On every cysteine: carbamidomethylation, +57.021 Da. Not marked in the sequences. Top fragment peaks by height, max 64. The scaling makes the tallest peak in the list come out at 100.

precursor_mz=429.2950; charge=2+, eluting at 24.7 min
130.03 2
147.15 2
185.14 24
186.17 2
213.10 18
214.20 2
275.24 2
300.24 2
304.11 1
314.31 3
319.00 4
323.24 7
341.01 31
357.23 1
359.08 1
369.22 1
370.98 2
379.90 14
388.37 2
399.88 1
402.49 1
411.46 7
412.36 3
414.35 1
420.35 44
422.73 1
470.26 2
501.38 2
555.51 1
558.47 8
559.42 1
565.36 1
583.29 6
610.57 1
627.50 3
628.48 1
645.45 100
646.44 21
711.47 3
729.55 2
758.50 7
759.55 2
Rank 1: VLSGLIKK [confident]
Modified residues: none | Mass error: +1.0 ppm | Explained intensity: 79% | Neutral mass: 856.575 Da | Residues whose order the peaks leave open: none
Explained peaks:
130.03 2 none
147.15 2 y1
185.14 24 a2
186.17 2 none
213.10 18 b2
214.20 2 none
275.24 2 y2
300.24 2 b3
304.11 1 none
314.31 3 y6-H2O^2+
319.00 4 none
323.24 7 y6^2+
341.01 31 none
357.23 1 b4
359.08 1 none
369.22 1 none
370.98 2 none
379.90 14 y7^2+
388.37 2 y3
399.88 1 none
402.49 1 none
411.46 7 none
412.36 3 none
414.35 1 none
420.35 44 parent-H2O^2+
422.73 1 none
470.26 2 none
501.38 2 none
555.51 1 none
558.47 8 y5
559.42 1 y5 isotope
565.36 1 none
583.29 6 b6
610.57 1 none
627.50 3 y6-H2O
628.48 1 none
645.45 100 y6
646.44 21 y6 isotope
711.47 3 b7
729.55 2 none
758.50 7 y7
759.55 2 y7 isotope

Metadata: The sample is from Staphylococcus aureus subsp. aureus str. Newman. Sample conditions: strain: Newman; material: cells; medium: chemically defined medium without methionine; treatment: methionine addition after methionine deprivation; dose: 10 mM methionine; time: 60 min after methionine addition; method: Orbitrap Elite, label-free. The proteins underwent trypsin digestion. Method used for fragmentation: CID. Low-resolution MS/MS; allow 0.5 m/z on fragment masses.